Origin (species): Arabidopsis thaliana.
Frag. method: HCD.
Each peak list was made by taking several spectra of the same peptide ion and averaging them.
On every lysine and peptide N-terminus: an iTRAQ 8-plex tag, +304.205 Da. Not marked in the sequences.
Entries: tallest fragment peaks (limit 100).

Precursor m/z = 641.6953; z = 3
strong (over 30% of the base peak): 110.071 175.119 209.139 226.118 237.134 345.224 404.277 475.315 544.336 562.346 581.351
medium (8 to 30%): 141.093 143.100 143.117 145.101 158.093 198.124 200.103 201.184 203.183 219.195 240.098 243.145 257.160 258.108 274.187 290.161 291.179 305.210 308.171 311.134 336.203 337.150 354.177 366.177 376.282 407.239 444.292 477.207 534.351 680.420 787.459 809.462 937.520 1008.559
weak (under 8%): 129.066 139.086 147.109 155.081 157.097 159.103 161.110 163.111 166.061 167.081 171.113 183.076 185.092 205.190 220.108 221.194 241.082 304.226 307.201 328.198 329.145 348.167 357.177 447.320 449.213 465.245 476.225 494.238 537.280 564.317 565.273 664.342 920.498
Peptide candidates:
* VASPQQAQEVHVAVR (99%)
Molecular formula: C76[13C]7H139N26[15N]O25
Intensity explained: 81%
Cleavages seen: 13 of 14
Annotated peaks: 110.07: immonium H | 143.12: int(VA-CO) | 157.10: int(SP-CO) | 158.09: y1-NH3 | 167.08: int(SP-H2O) | 171.11: int(VA) | 175.12: y1 | 185.09: int(SP) | 198.12: int(PQ-CO) | 200.10: int(QA) | 209.14: int(VH-CO) | 226.12: int(PQ) | 237.13: int(VH) | 240.10: int(QE-H2O) | 257.16: y2-NH3 | 258.11: int(QE) | 274.19: y2 | 291.18: y5++ | 305.21: cleaved tag | 308.17: int(HVA) | 311.13: int(AQE-H2O) | 328.20: y3-NH3 | 329.15: int(AQE) | 336.20: int(VHV) | 345.22: y3 | 348.17: int(EVH-H2O) | 354.18: int(PQQ) | 357.18: int(QEV) | 366.18: int(EVH) | 376.28: a1 | 404.28: b1 | 407.24: int(VHVA) | 444.29: y4 | 447.32: a2 | 465.25: int(EVHV) | 475.32: b2 | 494.24: int(QEVH) | 534.35: a3 | 544.34: b3-H2O | 562.35: b3 | 581.35: y5 | 680.42: y6 | 787.46: b5 | 809.46: y7 | 920.50: y8-NH3 | 937.52: y8 | 1008.56: y9